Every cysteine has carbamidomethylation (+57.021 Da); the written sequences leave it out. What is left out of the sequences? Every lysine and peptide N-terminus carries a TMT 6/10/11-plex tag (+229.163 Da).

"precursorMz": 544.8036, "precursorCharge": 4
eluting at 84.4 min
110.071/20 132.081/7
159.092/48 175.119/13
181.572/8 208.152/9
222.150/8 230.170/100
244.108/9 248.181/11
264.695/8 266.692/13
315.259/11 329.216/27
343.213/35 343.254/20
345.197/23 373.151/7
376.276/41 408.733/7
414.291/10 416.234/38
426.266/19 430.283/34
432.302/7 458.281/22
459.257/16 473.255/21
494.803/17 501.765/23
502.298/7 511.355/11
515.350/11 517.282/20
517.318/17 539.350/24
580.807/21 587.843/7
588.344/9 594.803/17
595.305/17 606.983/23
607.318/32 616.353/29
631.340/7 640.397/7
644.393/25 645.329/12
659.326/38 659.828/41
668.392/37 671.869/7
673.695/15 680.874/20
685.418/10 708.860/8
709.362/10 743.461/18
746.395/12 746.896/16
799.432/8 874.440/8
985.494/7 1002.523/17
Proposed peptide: RGLEMEGWEVVERK
Confidence: 99%
PTMs: only the fixed ones | Error: -1.1 ppm | Intensity explained: 64% | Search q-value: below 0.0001 | Protein: DnaJ homolog subfamily C member 11 (Dnajc11, Q5U458) | Taxon: Mus musculus | Measured neutral mass: 2175.185 Da | Residues the ladder does not order: R1-G2, L3-E4, V11-E12
Marked peaks: 376.28: y_1 | 266.69: y_2^2+ | 430.28: y_5^2+ | 494.80: y_6^2+ | 587.84: y_7^2+ | 616.35: y_8^2+ | 680.87: y_9^2+ | 746.40: y_10^2+ | 222.15: b_2^2+ | 685.42: b_4 | 343.21: b_4^2+ | 408.73: b_5^2+ | 473.26: b_6^2+ | 1002.52: b_7 | 501.77: b_7^2+ | 594.80: b_8^2+ | 659.33: b_9^2+ | 708.86: b_10^2+ | 515.35: y_2-NH3 | 644.39: y_3-NH3 | 743.46: y_4-NH3 | 671.87: y_9-H2O^2+ | 426.27: b_2-NH3 | 539.35: b_3-NH3 | 668.39: b_4-NH3 | 799.43: b_5-NH3 | 985.49: b_7-NH3 | 244.11: internal GW | 373.15: internal EGW | 159.09: imm W | 230.17: intact tag | 588.34: y_7^2+ isotope | 595.31: b_8^2+ isotope | 659.83: b_9^2+ isotope | 709.36: b_10^2+ isotope | 746.90: y_10^2+ isotope

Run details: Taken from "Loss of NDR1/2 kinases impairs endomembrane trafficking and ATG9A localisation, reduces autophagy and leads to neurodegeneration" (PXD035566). Source organism: Mus musculus. enzyme=trypsin. These are HCD spectra acquired on Orbitrap Eclipse.